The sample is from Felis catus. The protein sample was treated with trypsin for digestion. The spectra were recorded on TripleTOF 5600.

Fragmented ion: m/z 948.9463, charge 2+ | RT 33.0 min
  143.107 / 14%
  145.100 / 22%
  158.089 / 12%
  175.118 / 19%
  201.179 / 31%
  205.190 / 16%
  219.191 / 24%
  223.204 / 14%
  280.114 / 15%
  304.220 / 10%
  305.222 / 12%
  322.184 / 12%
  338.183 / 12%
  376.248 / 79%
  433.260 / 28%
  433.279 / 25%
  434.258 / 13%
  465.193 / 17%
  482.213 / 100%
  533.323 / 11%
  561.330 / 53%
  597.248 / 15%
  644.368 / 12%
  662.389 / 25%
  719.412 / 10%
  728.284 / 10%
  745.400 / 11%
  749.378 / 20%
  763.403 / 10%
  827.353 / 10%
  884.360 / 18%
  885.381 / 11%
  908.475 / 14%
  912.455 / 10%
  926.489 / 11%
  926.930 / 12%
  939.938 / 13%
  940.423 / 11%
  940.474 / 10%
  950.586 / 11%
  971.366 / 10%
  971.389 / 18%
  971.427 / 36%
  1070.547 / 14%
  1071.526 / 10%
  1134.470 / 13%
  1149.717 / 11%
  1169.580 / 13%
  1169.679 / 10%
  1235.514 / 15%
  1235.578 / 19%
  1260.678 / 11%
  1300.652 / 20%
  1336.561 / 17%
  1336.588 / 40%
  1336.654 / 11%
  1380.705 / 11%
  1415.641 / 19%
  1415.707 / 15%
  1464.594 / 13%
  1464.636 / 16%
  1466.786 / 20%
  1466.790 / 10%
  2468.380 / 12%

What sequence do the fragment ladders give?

Precursor record: m/z 948.9463 | charge 2+ | neutral mass 1895.878 Da.

Series: y; read from: C-terminus; start: water plus a proton (19.018):
y1 175.118: +156.100 = R
y2 322.184: +147.066 = F
y3 482.213: +160.029 = C(+57.02)
y4 597.248: +115.035 = D
y5 728.284: +131.036 = M
y6 827.353: +99.069 = V
y7 884.360: +57.007 = G
y8 971.389: +87.029 = S
y9 1134.470: +163.081 = Y
y10 1235.514: +101.044 = T
y11 1336.561: +101.047 = T
y12 1464.636: +128.075 = Q
Remainder from the last y ion to MH+: 432.25 = possibly Q, or A + G, after taking off the terminal +304.21 (order not shown)

b series from the N-terminal end, starting value H+ (1.007):
b1 376.248: +375.241 = A with the terminal +304.21
b2 433.279: +57.031 = G
b3 561.330: +128.051 = Q
b4 662.389: +101.059 = T
b6 926.489: +264.100 = possibly T + Y (order not shown)
b8 1070.547: +144.058 = possibly G + S (order not shown)
b10 1300.652: +230.105 = possibly E + T, or M + V (order not shown)

The sequence assigned to this spectrum is [+304.2054]-AGQTTYSGVMDC[+57.0215]FR, and its computed mass is 1895.881 Da.

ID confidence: 99%
Assigned peaks: 175.12 y1 | 322.18 y2 | 482.21 y3 | 597.25 y4 | 728.28 y5 | 827.35 y6 | 884.36 y7 | 971.39 y8 | 1134.47 y9 | 1235.51 y10 | 1336.56 y11 | 1464.64 y12 | 376.25 b1 | 433.28 b2 | 561.33 b3 | 662.39 b4 | 926.49 b6 | 1070.55 b8 | 1300.65 b10 | 465.19 y3-NH3 | 644.37 b4-H2O | 745.40 b5-H2O | 908.48 b6-H2O | 939.94 p-H2O^2 | 940.42 p-NH3^2